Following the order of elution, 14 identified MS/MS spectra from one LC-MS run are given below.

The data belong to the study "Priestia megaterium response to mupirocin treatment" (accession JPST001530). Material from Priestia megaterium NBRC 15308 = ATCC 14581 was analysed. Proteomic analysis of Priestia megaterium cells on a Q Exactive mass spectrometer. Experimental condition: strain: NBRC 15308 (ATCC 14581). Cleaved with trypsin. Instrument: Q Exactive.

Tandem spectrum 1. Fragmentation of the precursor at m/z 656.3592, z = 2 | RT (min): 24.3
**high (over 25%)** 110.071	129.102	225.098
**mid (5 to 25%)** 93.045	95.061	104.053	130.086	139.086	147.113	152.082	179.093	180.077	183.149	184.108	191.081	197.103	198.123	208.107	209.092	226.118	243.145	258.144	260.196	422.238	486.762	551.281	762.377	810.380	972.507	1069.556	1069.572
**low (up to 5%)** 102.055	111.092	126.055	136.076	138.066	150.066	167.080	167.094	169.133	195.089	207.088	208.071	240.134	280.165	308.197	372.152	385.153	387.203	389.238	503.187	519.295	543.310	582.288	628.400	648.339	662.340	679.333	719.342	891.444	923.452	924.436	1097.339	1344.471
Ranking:
  KNPPINEQMLK (0.99)
PTMs: none; Error: +1.7 ppm; Explained intensity: 43%; Bond coverage: 7 of 10; Observed mass: 1310.704 Da
Fragment matches: 129.102 (y1-H2O), 1069.572 (y9), 147.113 (y1), 226.118 (b2-NH3), 130.086 (y1-NH3), 762.377 (y6), 972.507 (y8), 260.196 (y2), 243.145 (b2), 486.762 (y8^2+), 104.053 (immonium M), 422.238 (int NPPI), 551.281 (int PPINE), 308.197 (int PPI), 503.187 (int NEQM), 102.055 (immonium E), 582.288 (int PINEQ), 519.295 (y4), 648.339 (y5), 372.152 (int NEQ)

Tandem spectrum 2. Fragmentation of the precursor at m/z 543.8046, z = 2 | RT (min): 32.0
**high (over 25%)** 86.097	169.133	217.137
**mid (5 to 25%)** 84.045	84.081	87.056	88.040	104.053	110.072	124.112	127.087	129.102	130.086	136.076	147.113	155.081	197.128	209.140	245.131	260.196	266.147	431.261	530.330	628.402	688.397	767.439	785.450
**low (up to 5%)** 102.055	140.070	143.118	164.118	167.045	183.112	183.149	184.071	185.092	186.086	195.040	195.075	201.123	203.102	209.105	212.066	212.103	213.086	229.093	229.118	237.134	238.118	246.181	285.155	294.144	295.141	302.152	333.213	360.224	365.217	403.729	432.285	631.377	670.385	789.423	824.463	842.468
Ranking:
  IMGPGTVANVK (0.99)
PTMs: none; Error: +4.0 ppm; Explained intensity: 46%; Bond coverage: 9 of 10; Observed mass: 1085.595 Da
Fragment matches: 86.097 (immonium L/I), 217.137 (a2), 147.113 (y1), 129.102 (y1-H2O), 84.081 (immonium K-NH3), 688.397 (y7), 767.439 (y8-H2O), 130.086 (y1-NH3), 87.056 (immonium N), 785.450 (y8), 104.053 (immonium M), 431.261 (y4), 245.131 (b2), 530.330 (y5), 246.181 (y2), 842.468 (y9), 670.385 (y7-H2O), 360.224 (y3), 631.377 (y6), 285.155 (int VAN), 824.463 (y9-H2O), 212.103 (int GPG), 302.152 (b3)

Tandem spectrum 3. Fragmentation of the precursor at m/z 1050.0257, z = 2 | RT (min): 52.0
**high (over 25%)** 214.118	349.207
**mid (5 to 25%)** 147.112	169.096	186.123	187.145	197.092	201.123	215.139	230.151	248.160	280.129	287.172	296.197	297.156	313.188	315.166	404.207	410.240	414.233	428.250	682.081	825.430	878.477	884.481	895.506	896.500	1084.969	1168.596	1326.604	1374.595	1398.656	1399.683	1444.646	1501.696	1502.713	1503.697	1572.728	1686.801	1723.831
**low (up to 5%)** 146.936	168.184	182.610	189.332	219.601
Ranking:
  VNVTLACTETGDRNYITTK (0.99)
PTMs: none; Error: +0.2 ppm; Explained intensity: 68%; Bond coverage: 10 of 18; Observed mass: 2098.037 Da
Fragment matches: 214.118 (b2), 349.207 (y3), 297.156 (int NVT-H2O), 1572.728 (y14), 1502.713 (y13 iso1), 248.160 (y2), 197.092 (b2-NH3), 1501.696 (y13), 895.506 (y7), 147.112 (y1), 1168.596 (y10), 313.188 (b3), 187.145 (int TL-CO), 201.123 (int VT), 215.139 (int TL), 428.250 (int NVTL), 315.166 (int NVT), 186.123 (a2), 878.477 (y7-NH3), 414.233 (b4), 230.151 (y2-H2O)

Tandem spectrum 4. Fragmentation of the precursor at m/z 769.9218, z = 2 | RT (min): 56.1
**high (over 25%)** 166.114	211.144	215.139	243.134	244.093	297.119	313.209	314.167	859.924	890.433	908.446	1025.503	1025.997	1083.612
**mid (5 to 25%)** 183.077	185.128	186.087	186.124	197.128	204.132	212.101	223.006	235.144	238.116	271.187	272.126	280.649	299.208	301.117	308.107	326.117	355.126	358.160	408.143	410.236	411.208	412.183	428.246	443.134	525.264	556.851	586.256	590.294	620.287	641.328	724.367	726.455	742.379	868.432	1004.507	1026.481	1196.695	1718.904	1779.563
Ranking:
  NPMIDEIIVNKPR (0.90)
PTMs: none; Error: +0.3 ppm; Explained intensity: 11%; Bond coverage: 4 of 12; Observed mass: 1537.829 Da
Fragment matches: 1083.612 (y9), 908.446 (b8-H2O), 1196.695 (y10), 726.455 (y6), 326.117 (b3-NH3), 212.101 (b2)

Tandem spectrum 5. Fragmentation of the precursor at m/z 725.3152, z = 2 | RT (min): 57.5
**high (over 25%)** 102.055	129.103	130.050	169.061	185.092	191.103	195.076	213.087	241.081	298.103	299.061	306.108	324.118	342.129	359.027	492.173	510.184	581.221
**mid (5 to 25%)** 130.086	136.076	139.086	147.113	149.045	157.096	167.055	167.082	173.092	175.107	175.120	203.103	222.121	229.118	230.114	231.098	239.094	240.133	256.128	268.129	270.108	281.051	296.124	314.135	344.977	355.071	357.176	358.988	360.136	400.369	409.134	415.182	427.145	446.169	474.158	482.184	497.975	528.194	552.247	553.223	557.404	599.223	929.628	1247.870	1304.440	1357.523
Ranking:
  [Gln->pyro-Glu]-QGEETAVETETTTA (0.90)
PTMs: cyclisation to pyroglutamate on the N-terminus; Error: +0.3 ppm; Explained intensity: 33%; Bond coverage: 5 of 13; Observed mass: 1448.616 Da
Fragment matches: 510.184 (b5-H2O), 191.103 (y2), 298.103 (b3), 581.221 (b6-H2O), 102.055 (immonium E), 169.061 (b2), 173.092 (y2-H2O), 528.194 (b5), 270.108 (a3), 409.134 (b4-H2O), 427.145 (b4)

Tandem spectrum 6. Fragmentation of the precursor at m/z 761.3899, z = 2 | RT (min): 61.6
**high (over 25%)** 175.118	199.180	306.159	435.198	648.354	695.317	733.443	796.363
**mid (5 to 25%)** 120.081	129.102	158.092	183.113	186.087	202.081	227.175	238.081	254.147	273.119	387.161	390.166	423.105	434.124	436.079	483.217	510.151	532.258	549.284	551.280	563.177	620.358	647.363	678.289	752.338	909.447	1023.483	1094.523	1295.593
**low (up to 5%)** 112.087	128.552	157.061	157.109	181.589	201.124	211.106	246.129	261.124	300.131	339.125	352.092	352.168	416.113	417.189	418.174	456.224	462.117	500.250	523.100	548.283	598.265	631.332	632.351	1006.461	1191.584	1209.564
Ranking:
  ILSNANLTPYEMR (0.99)
PTMs: none; Error: -0.3 ppm; Explained intensity: 63%; Bond coverage: 10 of 12; Observed mass: 1520.765 Da
Fragment matches: 695.317 (y5), 306.159 (y2), 199.180 (a2), 435.198 (y3), 796.363 (y6), 175.118 (y1), 1023.483 (y8), 202.081 (int SN), 273.119 (int SNA), 909.447 (y7), 227.175 (b2), 678.289 (y5-NH3), 1295.593 (y11), 158.092 (y1-NH3), 390.166 (y6-NH3^2+), 183.113 (int LS-H2O), 186.087 (int NA), 1094.523 (y9), 387.161 (int SNAN), 300.131 (int NAN), 1006.461 (y8-NH3), 201.124 (int LS), 112.087 (immonium R-NH3), 598.265 (y4), 417.189 (y3-H2O), 261.124 (int PY), 157.109 (y1-H2O), 418.174 (y3-NH3)

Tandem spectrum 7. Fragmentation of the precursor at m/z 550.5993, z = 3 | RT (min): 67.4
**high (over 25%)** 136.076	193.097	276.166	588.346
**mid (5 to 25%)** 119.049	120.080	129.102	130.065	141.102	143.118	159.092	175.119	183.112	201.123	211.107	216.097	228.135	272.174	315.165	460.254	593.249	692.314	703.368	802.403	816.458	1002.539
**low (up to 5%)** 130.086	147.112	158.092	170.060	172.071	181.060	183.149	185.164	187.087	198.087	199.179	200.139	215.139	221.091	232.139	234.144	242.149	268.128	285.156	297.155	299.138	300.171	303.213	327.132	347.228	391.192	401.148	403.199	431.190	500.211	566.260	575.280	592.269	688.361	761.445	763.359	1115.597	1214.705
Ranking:
  INGIYYYAVSDDTR (0.99)
PTMs: none; Error: +1.7 ppm; Explained intensity: 43%; Bond coverage: 8 of 13; Observed mass: 1648.776 Da
Fragment matches: 136.076 (immonium Y), 276.166 (y2), 175.119 (y1), 593.249 (y5), 228.135 (b2), 692.314 (y6), 211.107 (b2-NH3), 299.138 (int YY-CO), 327.132 (int YY), 200.139 (a2), 158.092 (y1-NH3), 285.156 (b3), 391.192 (y3), 763.359 (y7), 268.128 (b3-NH3), 172.071 (int NG)
Likely interfering peptide: GYSQVLWLDGVERK [z=3] - 147.112 (y1), 221.091 (b2), 303.213 (y2), 588.346 (y5), 703.368 (y6), 816.458 (y7), 1002.539 (y8)

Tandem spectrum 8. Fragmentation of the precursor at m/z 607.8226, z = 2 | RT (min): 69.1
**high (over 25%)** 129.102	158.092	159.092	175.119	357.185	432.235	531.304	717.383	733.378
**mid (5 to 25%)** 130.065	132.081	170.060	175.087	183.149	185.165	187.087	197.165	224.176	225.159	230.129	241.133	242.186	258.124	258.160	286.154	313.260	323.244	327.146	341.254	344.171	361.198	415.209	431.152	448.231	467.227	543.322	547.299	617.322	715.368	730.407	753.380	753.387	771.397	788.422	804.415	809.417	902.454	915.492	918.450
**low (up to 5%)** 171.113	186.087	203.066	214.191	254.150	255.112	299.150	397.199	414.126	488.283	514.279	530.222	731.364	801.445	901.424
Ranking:
  EGINAIEELAR (0.90)
PTMs: none; Error: +0.3 ppm; Explained intensity: 13%; Bond coverage: 6 of 10; Observed mass: 1213.631 Da
Fragment matches: 175.119 (y1), 158.092 (y1-NH3), 730.407 (y6), 617.322 (y5), 467.227 (b5-H2O), 915.492 (y8), 488.283 (y4), 801.445 (y7)

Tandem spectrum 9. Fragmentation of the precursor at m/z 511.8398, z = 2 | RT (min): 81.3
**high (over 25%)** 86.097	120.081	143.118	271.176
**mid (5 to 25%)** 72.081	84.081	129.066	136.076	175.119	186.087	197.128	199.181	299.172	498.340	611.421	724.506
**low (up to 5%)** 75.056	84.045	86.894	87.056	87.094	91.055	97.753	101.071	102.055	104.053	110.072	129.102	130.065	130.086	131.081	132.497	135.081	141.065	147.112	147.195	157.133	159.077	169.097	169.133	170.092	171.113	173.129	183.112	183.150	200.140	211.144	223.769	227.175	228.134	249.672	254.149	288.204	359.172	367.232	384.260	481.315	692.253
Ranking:
  AGGIILPIIR (0.99)
PTMs: none; Error: +0.2 ppm; Explained intensity: 66%; Bond coverage: 7 of 9; Observed mass: 1021.665 Da
Fragment matches: 86.097 (immonium L/I), 271.176 (y2-NH3), 143.118 (int GI-CO), 186.087 (b3), 498.340 (y4), 175.119 (y1), 129.066 (b2), 299.172 (b4), 611.421 (y5), 724.506 (y6), 199.181 (int II-CO), 101.071 (a2), 171.113 (int GI), 211.144 (int LP), 384.260 (y3-NH3), 227.175 (int II), 183.150 (int LP-CO), 228.134 (int GGI), 481.315 (y4-NH3), 288.204 (y2)

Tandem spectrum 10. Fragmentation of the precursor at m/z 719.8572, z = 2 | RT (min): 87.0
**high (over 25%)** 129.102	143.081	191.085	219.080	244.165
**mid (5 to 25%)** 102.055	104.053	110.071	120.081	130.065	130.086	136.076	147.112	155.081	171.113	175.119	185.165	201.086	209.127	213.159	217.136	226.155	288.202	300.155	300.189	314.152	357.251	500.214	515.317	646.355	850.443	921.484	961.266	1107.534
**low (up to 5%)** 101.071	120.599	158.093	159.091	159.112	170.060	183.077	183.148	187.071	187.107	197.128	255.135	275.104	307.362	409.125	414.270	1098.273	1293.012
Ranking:
  SMLGEAGFMTGLPK (0.99)
PTMs: none; Error: +0.2 ppm; Explained intensity: 63%; Bond coverage: 10 of 13; Observed mass: 1437.700 Da
Fragment matches: 191.085 (a2), 219.080 (b2), 244.165 (y2), 129.102 (y1-H2O), 226.155 (y2-H2O), 850.443 (y8), 147.112 (y1), 120.081 (immonium F), 130.086 (y1-NH3), 314.152 (b3-H2O), 300.155 (int LGE), 104.053 (immonium M), 171.113 (int LG), 515.317 (y5), 201.086 (int EA), 921.484 (y9), 357.251 (y3), 1107.534 (y11), 102.055 (immonium E), 500.214 (b5-H2O), 646.355 (y6), 183.077 (int EA-H2O), 414.270 (y4), 187.071 (int GE)

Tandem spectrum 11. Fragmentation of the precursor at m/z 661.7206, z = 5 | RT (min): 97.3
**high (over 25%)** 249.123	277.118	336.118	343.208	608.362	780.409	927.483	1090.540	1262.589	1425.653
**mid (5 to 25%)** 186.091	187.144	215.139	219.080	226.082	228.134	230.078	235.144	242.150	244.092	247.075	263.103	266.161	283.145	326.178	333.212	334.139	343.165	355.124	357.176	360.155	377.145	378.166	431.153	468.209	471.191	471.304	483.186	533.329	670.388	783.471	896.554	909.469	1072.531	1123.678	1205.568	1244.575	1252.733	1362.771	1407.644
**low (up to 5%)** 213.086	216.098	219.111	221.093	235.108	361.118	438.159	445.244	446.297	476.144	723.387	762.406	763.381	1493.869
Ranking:
  ATVFIKDMNDFAALNEVYGDYFGDHKPAR (0.90)
PTMs: none; Error: +0.2 ppm; Explained intensity: 64%; Bond coverage: 10 of 28; Observed mass: 3303.567 Da
Fragment matches: 608.362 (y5), 343.208 (y3), 780.409 (y7), 1425.653 (y12), 1090.540 (y9), 927.483 (y8), 1262.589 (y11), 336.118 (int YGD), 471.304 (y4), 219.080 (int DM-CO), 244.092 (int NE), 1072.531 (y9-H2O), 226.082 (int NE-H2O), 1244.575 (y11-H2O), 1205.568 (y10), 909.469 (y8-H2O), 266.161 (int HK), 334.139 (int DFA), 228.134 (int LN), 377.145 (int NDF), 326.178 (y3-NH3), 247.075 (int DM), 357.176 (int LNE), 263.103 (int DF), 230.078 (int ND), 483.186 (int GDYF), 235.108 (int DF-CO), 723.387 (y6), 219.111 (int FA), 361.118 (int DMN), 476.144 (int DMND), 216.098 (int NE-CO), 762.406 (y7-H2O), 221.093 (int YG), 763.381 (y7-NH3)
Likely interfering peptide: FETLLQENLLLHSLSVK [z=3] - 277.118 (b2), 333.212 (y3), 378.166 (b3), 446.297 (y4), 533.329 (y5), 670.388 (y6), 783.471 (y7), 896.554 (y8), 1123.678 (y10), 1493.869 (y13)

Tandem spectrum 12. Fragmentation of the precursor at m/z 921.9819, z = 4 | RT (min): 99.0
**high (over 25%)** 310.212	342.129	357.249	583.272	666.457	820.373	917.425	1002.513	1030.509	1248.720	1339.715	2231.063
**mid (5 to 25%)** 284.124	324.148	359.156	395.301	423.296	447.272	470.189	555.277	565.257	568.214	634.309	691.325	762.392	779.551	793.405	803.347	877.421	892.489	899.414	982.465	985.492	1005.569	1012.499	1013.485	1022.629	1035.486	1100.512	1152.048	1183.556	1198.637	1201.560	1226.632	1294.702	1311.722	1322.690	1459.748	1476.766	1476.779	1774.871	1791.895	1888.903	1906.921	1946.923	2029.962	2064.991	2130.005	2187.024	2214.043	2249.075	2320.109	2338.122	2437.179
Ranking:
  QRYWGEPIPVIHWEDGTTTAVPEDQLPLVLPK (0.99)
PTMs: none; Error: -0.1 ppm; Explained intensity: 78%; Bond coverage: 16 of 31; Observed mass: 3683.898 Da
Fragment matches: 1248.720 (y11), 1030.509 (b8), 666.457 (y6), 820.373 (b6), 1002.513 (a8), 310.212 (int IPV), 342.129 (int PED), 917.425 (b7), 1339.715 (b11), 583.272 (int PEDQL), 357.249 (y3), 470.189 (int PEDQ), 1888.903 (b15-H2O), 1906.921 (b15), 899.414 (b7-H2O), 2320.109 (b20-H2O), 1013.485 (b8-NH3), 423.296 (int IPVI), 1022.629 (y9), 555.277 (b9-H2O^2+), 2338.122 (b20), 1226.632 (b10), 803.347 (b6-NH3), 2249.075 (b19-H2O), 1322.690 (b11-NH3), 1311.722 (a11), 2437.179 (b21), 1791.895 (b14), 1459.748 (b12-NH3), 1774.871 (b14-NH3), 1198.637 (a10), 1476.779 (b12), 324.148 (int HW), 284.124 (int GEP), 634.309 (b4), 762.392 (int PVIHWE), 2064.991 (b17), 691.325 (b5), 447.272 (int PVIH), 1946.923 (b16-NH3), 1012.499 (b8-H2O), 568.214 (int HWED)

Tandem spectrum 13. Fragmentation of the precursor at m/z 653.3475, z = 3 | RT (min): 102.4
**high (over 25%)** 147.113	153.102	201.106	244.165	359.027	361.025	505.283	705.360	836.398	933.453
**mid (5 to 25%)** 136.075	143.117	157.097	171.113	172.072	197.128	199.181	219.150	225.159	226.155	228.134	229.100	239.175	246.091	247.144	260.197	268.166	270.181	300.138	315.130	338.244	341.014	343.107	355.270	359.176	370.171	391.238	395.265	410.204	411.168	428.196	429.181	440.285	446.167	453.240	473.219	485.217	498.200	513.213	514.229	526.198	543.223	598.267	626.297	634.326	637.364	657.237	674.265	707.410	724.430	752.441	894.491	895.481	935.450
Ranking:
  VGLIGLGNMGLPMAENMIK (0.99)
PTMs: none; Error: +0.4 ppm; Explained intensity: 45%; Bond coverage: 12 of 18; Observed mass: 1957.021 Da
Fragment matches: 933.453 (y8), 705.360 (y6), 836.398 (y7), 147.113 (y1), 505.283 (y4), 270.181 (b3), 674.265 (int PMAENM), 446.167 (int MAEN), 429.181 (int PMAE), 315.130 (int AEN), 543.223 (int PMAEN), 260.197 (y2), 707.410 (b8-NH3), 359.176 (int NMI), 300.138 (int PMA), 268.166 (int GLP), 228.134 (int GLG), 391.238 (y3), 724.430 (b8), 634.326 (y5), 894.491 (b10-H2O), 440.285 (b5), 157.097 (b2)

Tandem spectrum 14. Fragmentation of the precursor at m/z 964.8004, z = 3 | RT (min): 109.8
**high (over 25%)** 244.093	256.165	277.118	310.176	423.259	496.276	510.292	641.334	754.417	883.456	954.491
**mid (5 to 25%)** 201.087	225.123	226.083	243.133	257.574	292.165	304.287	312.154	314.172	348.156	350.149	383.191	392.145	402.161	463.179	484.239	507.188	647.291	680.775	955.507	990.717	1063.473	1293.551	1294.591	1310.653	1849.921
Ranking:
  LAAFEDFDTATELSADQIAELMSIYK (0.90)
PTMs: none; Error: +0.2 ppm; Explained intensity: 78%; Bond coverage: 9 of 25; Observed mass: 2891.379 Da
Fragment matches: 310.176 (y2), 954.491 (y8), 510.292 (y4), 754.417 (y6), 641.334 (y5), 256.165 (b3), 244.093 (int DQ), 883.456 (y7), 423.259 (y3), 277.118 (int FE), 292.165 (y2-H2O), 1063.473 (b10-H2O), 392.145 (int FED), 314.172 (int IAE), 1310.653 (y11), 463.179 (int AFED), 1293.551 (b12-H2O), 225.123 (int EL-H2O), 402.161 (int SADQ), 348.156 (int AFE), 201.087 (int AE), 243.133 (int EL)